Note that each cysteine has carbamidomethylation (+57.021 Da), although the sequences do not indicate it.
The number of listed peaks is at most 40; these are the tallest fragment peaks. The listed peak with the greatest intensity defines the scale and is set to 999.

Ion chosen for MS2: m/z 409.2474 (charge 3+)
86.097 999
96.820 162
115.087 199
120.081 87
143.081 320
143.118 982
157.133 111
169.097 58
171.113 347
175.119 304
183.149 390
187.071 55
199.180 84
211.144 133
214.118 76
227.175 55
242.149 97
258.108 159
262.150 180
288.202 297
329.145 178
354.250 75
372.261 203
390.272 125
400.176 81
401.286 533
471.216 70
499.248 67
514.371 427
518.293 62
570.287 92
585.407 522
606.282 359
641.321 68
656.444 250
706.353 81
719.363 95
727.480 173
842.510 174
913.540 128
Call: GIAAADAAALLLR
Estimated confidence: high
Mods: none
Elemental formula: C54H96N16O16
Monoisotopic mass: 1224.7190 Da
Precursor mass error: +1.1 ppm
Intensity explained: 74%
Bonds covered: 11 of 12
Neutral mass: 1224.720 Da
Interpreted peaks: imm L/I 86.10, internal-AA-CO 115.09, internal-AA 143.08, a(2) 143.12, b(2) 171.11, y(1) 175.12, internal-AD 187.07, internal-LL-CO 199.18, internal-AAA 214.12, internal-LL 227.18, b(3) 242.15, internal-AAD 258.11, y(2) 288.20, internal-AAAD 329.15, y(3) 401.29, b(6) 499.25, y(4) 514.37, b(7) 570.29, y(5) 585.41, b(8) 641.32, y(6) 656.44, y(7) 727.48, y(8) 842.51, y(9) 913.54

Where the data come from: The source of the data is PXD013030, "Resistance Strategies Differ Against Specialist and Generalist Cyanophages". Recorded for this sample: organism: Synechococcus; treatment: uninfected. The proteins were cleaved with trypsin. For these measurements the instrument was Q Exactive and fragmentation was done by HCD.